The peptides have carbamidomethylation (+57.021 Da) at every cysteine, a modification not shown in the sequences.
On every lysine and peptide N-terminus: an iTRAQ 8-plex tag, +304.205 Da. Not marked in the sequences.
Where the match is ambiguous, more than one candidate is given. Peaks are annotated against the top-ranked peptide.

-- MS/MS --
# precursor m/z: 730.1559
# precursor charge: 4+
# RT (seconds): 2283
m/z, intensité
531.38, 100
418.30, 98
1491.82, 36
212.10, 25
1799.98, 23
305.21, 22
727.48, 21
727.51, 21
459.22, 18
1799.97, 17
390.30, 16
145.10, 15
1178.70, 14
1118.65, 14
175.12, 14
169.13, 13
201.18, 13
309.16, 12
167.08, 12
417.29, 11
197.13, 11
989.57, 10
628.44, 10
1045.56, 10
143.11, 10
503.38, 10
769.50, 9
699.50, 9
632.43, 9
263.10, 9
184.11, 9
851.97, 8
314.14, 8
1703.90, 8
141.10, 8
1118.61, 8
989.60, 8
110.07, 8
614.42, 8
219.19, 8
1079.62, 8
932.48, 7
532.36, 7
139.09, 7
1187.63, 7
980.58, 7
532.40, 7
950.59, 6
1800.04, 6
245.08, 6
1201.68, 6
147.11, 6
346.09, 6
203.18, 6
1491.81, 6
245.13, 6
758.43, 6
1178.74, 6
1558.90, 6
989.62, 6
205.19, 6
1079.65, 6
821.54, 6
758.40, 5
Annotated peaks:
mz,ion
175.12,y1 +R
821.54,y4 +TLK
950.59,y5 +E
1079.65,y6 +E
1178.70,y7 +V
1491.82,y10 +PTD
851.97,y12 2+ +PN
1799.98,y13 +P
418.30,b1 +I
531.38,b2 +L
628.44,b3 +P
727.51,b4 +V
989.60,b6 +FD
1118.65,b7 +E
390.30,a1
503.38,a2
699.50,a4
169.13,internal PV-CO
184.11,internal PN-CO
197.13,internal PV
212.10,internal PN
245.08,internal DE
263.10,internal FD
309.16,internal PPN
314.14,internal PTD
459.22,internal PVFD
305.21,tag ion
Top hit: ILPVFDEPPNPTDVEETLKR
Estimated confidence: 99%
Molecular formula: C118[13C]14H213N31[15N]2O40; Precursor mass error: -3.9 ppm; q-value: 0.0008; Precursor neutral mass: 2916.594 Da

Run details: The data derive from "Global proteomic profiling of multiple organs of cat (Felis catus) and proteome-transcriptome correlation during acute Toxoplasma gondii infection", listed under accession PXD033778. The sample derives from Felis catus. Sample details: time: 7 days post-infection. Digestion protease: trypsin. Instrument used: TripleTOF 5600.